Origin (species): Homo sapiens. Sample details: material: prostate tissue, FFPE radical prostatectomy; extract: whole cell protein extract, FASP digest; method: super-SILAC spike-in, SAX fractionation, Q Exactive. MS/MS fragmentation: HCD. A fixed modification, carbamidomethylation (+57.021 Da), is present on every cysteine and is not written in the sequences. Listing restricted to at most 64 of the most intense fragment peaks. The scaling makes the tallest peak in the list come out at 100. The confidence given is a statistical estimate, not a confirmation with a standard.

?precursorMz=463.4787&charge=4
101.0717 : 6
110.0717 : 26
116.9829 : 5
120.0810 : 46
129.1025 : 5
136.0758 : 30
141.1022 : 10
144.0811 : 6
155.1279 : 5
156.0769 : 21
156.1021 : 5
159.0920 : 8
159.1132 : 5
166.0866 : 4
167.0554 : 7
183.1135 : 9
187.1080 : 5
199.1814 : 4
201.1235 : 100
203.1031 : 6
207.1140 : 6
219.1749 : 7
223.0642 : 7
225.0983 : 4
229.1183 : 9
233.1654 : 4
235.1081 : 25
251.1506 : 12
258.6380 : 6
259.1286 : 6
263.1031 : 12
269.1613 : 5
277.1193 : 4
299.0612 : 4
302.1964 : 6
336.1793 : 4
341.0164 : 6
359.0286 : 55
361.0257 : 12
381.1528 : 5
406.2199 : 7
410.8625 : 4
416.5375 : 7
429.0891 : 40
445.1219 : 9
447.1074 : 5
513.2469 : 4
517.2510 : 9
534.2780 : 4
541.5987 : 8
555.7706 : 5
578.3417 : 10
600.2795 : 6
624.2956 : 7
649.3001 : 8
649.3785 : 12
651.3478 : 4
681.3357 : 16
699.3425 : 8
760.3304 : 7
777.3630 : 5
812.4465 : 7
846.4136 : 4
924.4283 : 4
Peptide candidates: {"DLDFLHSVFQDQHLH": "99%"}
Calculated mass: 1849.8747 Da
Matched intensity: 55%
Bond coverage: 10 of 14
Protein match: Peripheral plasma membrane protein CASK (CASK, O14936)
Location: 367-381
Taxon: Homo sapiens
Observed mass: 1849.886 Da
Residues the ladder does not order: D1-L2, D3-L5, S7-V8
Annotated peaks:
101.0717 : 6 <imm Q>
110.0717 : 26 <imm H>
116.9829 : 5 <?>
120.0810 : 46 <imm F>
129.1025 : 5 <?>
136.0758 : 30 <y3+++>
141.1022 : 10 <?>
144.0811 : 6 <?>
155.1279 : 5 <?>
156.0769 : 21 <y1+>
156.1021 : 5 <?>
159.0920 : 8 <?>
159.1132 : 5 <internal SV-CO>
166.0866 : 4 <?>
167.0554 : 7 <?>
183.1135 : 9 <?>
187.1080 : 5 <internal SV>
199.1814 : 4 <?>
201.1235 : 100 <a2+>
203.1031 : 6 <?>
207.1140 : 6 <?>
219.1749 : 7 <?>
223.0642 : 7 <?>
225.0983 : 4 <internal HS>
229.1183 : 9 <b2+>
233.1654 : 4 <?>
235.1081 : 25 <internal DF-CO>
251.1506 : 12 <y2-H2O+>
258.6380 : 6 <?>
259.1286 : 6 <y4-NH3++>
263.1031 : 12 <internal DF>
269.1613 : 5 <y2+>
277.1193 : 4 <?>
299.0612 : 4 <?>
302.1964 : 6 <?>
336.1793 : 4 <?>
341.0164 : 6 <?>
359.0286 : 55 <?>
361.0257 : 12 <?>
381.1528 : 5 <internal DQH>
406.2199 : 7 <y3+>
410.8625 : 4 <?>
416.5375 : 7 <y10+++>
429.0891 : 40 <?>
445.1219 : 9 <?>
447.1074 : 5 <?>
513.2469 : 4 <internal DFLH>
517.2510 : 9 <y4-NH3+>
534.2780 : 4 <y4+>
541.5987 : 8 <y13+++>
555.7706 : 5 <y9++>
578.3417 : 10 <?>
600.2795 : 6 <?>
624.2956 : 7 <y10++>
649.3001 : 8 <y5+>
649.3785 : 12 <?>
651.3478 : 4 <?>
681.3357 : 16 <?>
699.3425 : 8 <?>
760.3304 : 7 <y6-NH3+>
777.3630 : 5 <y6+>
812.4465 : 7 <?>
846.4136 : 4 <?>
924.4283 : 4 <y7+>